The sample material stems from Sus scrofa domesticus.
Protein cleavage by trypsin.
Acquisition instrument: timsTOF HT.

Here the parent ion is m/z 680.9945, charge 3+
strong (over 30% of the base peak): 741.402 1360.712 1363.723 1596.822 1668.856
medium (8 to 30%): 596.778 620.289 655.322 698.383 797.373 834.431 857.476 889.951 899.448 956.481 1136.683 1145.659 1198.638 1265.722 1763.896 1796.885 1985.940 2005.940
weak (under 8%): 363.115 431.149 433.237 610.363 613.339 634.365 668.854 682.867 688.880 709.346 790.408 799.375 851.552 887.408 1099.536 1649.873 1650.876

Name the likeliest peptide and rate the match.
EDEADSEEGLDLKGGHVIK
Estimated probability: 99%
Not ruled out: nothing close

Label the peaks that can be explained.
610.363: y6 | 851.552: y8 | 1136.683: y11 | 1265.722: y12 | 741.402: y14++ | 1596.822: y15 | 834.431: y16++ | 1796.885: y17 | 956.481: y18++ | 688.880: y13-H2O++ | 790.408: y15-NH3++ | 1649.873: y16-H2O | 889.951: y17-H2O++ | 1650.876: y16-H2O isotope